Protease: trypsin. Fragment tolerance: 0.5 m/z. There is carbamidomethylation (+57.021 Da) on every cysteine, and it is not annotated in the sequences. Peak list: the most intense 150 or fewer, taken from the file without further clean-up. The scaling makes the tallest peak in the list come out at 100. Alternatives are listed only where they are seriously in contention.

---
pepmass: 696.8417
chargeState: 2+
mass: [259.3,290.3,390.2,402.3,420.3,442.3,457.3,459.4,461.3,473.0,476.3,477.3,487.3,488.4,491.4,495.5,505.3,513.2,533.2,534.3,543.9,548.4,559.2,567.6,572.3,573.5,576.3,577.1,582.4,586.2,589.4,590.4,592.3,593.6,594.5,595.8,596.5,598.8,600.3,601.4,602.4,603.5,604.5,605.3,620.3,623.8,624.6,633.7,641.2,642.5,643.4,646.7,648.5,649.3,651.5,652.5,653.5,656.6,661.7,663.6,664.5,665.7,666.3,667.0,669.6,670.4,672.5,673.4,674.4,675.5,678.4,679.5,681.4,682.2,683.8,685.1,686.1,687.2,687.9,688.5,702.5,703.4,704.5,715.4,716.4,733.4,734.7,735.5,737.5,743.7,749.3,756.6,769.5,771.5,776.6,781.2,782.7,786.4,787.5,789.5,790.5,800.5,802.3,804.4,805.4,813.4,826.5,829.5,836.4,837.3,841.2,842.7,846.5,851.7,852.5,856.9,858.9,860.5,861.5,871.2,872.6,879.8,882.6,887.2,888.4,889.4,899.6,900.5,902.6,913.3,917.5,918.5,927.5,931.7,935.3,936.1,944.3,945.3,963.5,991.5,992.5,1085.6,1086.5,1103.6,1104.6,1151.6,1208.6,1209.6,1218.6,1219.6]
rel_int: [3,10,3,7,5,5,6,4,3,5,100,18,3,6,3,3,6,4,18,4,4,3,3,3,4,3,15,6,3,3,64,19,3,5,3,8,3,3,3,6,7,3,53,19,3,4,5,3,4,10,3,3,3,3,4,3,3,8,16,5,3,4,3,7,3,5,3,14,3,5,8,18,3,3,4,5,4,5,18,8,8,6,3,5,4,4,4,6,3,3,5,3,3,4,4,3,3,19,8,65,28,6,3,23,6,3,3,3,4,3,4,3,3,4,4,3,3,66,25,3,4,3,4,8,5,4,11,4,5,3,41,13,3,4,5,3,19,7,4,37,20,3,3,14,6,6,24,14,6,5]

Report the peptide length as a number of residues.
12 residues.

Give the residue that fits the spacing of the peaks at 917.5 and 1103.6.
A residue mass of 186.1, that of tryptophan (W), matches the observed gap of 186.1.

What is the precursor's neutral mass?
By the relation M = (m/z − 1.00728) × 2, M is 1391.669 Da.

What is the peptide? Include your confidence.
ALGCMASLIWDR
Confidence: almost certain, 99%

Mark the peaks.
290.3 [y2+ +DR], 476.3 [y3+ +W], 589.4 [y4+ +I], 702.5 [y5+ +L], 789.5 [y6+ +S], 860.5 [y7+ +A], 991.5 [y8+ +M], 1151.6 [y9+ +C], 1208.6 [y10+ +G], 533.2 [b5+], 804.4 [b8+ +ASL], 917.5 [b9+ +I], 1103.6 [b10+ +W], 1218.6 [b11+ +D], 572.3 [y4-NH3+], 771.5 [y6-H2O+], 595.8 [y10-H2O++], 673.4 [b7-H2O+], 786.4 [b8-H2O+], 899.6 [b9-H2O+], 1085.6 [b10-H2O+], 505.3 [a5+], 576.3 [y9++ or a6+], 687.9 [prec-H2O++], 477.3 [y3+ 13C], 534.3 [b5+ 13C], 590.4 [y4+ 13C], 674.4 [b7-H2O+ 13C], 787.5 [b8-H2O+ 13C], 790.5 [y6+ 13C], 805.4 [b8+ 13C], 861.5 [y7+ 13C], 900.5 [b9-H2O+ 13C], 918.5 [b9+ 13C], 992.5 [y8+ 13C], 1104.6 [b10+ 13C], 1209.6 [y10+ 13C], 1219.6 [b11+ 13C]

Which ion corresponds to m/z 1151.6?
At m/z 1151.6 the ion is y9+, which denotes the last 9 residues (CMASLIWDR), charge 1+.

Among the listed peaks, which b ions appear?
b5, b8, b9, b10 and b11.